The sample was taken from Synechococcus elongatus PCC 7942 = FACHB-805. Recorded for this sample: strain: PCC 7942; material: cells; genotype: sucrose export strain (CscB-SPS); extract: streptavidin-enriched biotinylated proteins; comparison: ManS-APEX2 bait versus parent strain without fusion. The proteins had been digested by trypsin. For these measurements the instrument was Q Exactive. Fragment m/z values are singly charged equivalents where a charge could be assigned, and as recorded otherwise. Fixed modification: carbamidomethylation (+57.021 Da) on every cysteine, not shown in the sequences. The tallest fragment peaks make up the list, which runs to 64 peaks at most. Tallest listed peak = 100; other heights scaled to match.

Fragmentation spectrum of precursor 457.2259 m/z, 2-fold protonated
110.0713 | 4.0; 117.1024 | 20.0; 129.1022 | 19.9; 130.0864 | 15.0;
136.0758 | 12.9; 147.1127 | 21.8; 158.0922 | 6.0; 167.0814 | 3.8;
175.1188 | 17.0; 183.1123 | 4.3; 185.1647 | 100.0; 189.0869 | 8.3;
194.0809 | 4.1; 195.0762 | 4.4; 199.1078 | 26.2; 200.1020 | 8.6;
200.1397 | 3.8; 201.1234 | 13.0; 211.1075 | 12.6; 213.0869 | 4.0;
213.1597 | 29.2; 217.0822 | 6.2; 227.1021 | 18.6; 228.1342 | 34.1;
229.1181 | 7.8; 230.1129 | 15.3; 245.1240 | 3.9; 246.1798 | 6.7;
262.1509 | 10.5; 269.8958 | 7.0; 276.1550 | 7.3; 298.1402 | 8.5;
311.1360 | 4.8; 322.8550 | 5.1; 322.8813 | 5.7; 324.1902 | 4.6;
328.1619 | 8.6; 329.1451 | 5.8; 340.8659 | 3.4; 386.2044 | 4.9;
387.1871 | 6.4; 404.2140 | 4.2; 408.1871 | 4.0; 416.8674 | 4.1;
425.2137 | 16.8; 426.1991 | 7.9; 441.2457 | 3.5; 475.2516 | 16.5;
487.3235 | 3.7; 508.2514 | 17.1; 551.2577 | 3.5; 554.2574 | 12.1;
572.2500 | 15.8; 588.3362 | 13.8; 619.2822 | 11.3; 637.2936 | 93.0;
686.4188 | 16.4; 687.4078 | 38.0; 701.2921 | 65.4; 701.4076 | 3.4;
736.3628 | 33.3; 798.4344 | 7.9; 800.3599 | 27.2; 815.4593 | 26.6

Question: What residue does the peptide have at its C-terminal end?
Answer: Arginine (R)

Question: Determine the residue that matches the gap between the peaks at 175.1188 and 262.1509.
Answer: The gap amounts to 87.0321; the matching residue is serine (S) at residue mass 87.0320.

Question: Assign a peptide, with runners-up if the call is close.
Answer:
1. IVEM(ox)YSR (prob. 0.99)

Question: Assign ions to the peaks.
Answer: 175.1188 -> y1, 262.1509 -> y2, 425.2137 -> y3, 572.2500 -> y4, 701.2921 -> y5, 800.3599 -> y6, 213.1597 -> b2, 158.0922 -> y1-NH3, 245.1240 -> y2-NH3, 408.1871 -> y3-NH3, 508.2514 -> y4-CH4SO, 637.2936 -> y5-CH4SO, 736.3628 -> y6-CH4SO, 324.1902 -> b3-H2O, 185.1647 -> a2, 136.0758 -> imm(Y)